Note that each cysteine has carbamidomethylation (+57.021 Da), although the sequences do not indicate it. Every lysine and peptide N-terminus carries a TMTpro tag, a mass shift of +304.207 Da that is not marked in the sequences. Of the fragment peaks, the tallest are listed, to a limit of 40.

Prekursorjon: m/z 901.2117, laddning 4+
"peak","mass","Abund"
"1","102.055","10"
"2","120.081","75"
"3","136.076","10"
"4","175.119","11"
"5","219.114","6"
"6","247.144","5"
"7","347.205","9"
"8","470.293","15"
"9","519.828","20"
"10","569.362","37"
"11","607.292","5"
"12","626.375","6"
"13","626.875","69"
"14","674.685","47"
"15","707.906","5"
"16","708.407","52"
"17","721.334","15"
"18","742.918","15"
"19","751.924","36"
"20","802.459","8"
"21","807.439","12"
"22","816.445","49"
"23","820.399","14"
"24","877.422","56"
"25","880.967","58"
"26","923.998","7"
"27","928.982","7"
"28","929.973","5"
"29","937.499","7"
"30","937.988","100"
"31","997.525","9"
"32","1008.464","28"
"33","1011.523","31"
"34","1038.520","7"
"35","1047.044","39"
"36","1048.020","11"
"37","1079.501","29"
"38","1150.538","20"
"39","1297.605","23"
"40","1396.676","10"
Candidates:
1. SKDVVDYSEENFAIVFAAMGVNMETAR (99%)
Mods: only the fixed ones; Chemical formula: C146[13C]14H251N35[15N]4O50S2; Monoisotopic mass: 3600.8090 Da; Precursor mass error: +2.4 ppm; Intensity explained: 89%; Organism: Mus musculus; Precursor neutral mass: 3600.818 Da; Stretches of unproven order: S1-D3, M23-E24, T25-A26
Peak annotations:
102.055 imm. E
120.081 imm. F
136.076 imm. Y
175.119 y1
219.114 internal FA
247.144 internal VF
347.205 y3
470.293 b3^2+
519.828 b4^2+
569.362 b5^2+
607.292 y5
626.875 b6^2+
708.407 b7^2+
721.334 y6
742.918 b8-18^2+
751.924 b8^2+
807.439 b9-18^2+
816.445 b9^2+
820.399 y7
877.422 y8
880.967 b10^2+
928.982 b11-18^2+
937.988 b11^2+
1008.464 y9
1011.523 b12^2+
1038.520 b13-17^2+
1047.044 b13^2+
1079.501 y10
1150.538 y11
1297.605 y12
1396.676 y13

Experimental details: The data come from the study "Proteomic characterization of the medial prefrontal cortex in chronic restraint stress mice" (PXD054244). The sample comes from Mus musculus. Recorded for this sample: material: medial prefrontal cortex. The proteins underwent trypsin digestion. Acquired on Orbitrap Fusion Lumos.